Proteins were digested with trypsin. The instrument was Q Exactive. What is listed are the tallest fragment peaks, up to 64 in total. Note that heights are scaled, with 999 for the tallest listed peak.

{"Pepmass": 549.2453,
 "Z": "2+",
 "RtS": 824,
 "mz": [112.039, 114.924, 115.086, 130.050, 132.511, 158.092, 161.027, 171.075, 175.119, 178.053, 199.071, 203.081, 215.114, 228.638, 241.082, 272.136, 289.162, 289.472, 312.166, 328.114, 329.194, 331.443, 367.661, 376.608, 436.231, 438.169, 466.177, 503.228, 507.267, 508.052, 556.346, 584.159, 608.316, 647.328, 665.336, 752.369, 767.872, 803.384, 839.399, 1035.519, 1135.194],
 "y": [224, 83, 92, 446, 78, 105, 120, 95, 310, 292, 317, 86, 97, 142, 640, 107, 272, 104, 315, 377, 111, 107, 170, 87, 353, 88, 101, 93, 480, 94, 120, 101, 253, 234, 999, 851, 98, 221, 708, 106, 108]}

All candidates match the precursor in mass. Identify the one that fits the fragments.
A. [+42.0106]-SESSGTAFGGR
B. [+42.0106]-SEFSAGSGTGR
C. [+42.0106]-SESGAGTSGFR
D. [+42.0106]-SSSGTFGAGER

The peptide is [+42.0106]-SESSGTAFGGR (A). Matching b and y ions: 9 for A, 3 for B, 4 for C and 2 for D.

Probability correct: 0.99
Peaks accounted for: [(175.12, "y1"), (289.16, "y3"), (436.23, "y4"), (507.27, "y5"), (608.32, "y6"), (665.34, "y7"), (752.37, "y8"), (839.40, "y9"), (130.05, "b1"), (158.09, "y1-NH3"), (215.11, "y2-NH3"), (272.14, "y3-NH3"), (647.33, "y7-H2O"), (241.08, "b2-H2O"), (328.11, "b3-H2O")]